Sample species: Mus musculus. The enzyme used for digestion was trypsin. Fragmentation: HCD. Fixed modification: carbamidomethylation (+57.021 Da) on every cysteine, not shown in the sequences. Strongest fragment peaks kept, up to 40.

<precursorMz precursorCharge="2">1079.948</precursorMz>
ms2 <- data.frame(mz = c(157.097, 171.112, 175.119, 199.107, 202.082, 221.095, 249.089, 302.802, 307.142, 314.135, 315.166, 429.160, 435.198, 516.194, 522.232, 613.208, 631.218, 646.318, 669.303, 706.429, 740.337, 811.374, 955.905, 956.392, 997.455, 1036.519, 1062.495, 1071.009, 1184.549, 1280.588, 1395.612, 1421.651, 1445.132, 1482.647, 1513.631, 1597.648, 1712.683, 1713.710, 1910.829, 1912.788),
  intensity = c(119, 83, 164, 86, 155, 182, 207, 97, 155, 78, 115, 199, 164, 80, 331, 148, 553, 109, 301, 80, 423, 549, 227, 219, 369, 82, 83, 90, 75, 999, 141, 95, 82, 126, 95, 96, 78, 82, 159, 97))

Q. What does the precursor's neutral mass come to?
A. That works out to 2157.881 Da: (m/z − 1.00728) × 2.

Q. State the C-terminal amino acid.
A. Lysine, written K.

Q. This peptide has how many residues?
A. It contains 19 residues.

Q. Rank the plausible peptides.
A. M[Oxidation]TPTDDSDPWWAAFSGACK 99%

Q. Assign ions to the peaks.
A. y2 (307.142), y4 (435.198), y5 (522.232), y6 (669.303), y7 (740.337), y8 (811.374), y9 (997.455), y11 (1280.588), y12 (1395.612), y13 (1482.647), y14 (1597.648), y15 (1712.683), y17 (1910.829), y17(2+) (955.905), b2 (249.089), a2 (221.095), int. TP-CO (171.112), int. TP (199.107), int. PTD (314.135), int. PTDD (429.160), int. PTDDS (516.194), int. PTDDSD (631.218)

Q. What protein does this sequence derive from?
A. Aminoacylase-1 (Acy1, Q99JW2), residues 314 to 332.

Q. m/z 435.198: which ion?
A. m/z 435.198: y4, the last 4 residues (GACK), charge 1+.

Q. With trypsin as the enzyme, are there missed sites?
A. Missed sites: 0.

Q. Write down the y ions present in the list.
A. y2, y4, y5, y6, y7, y8, y9, y11, y12, y13, y14, y15 and y17.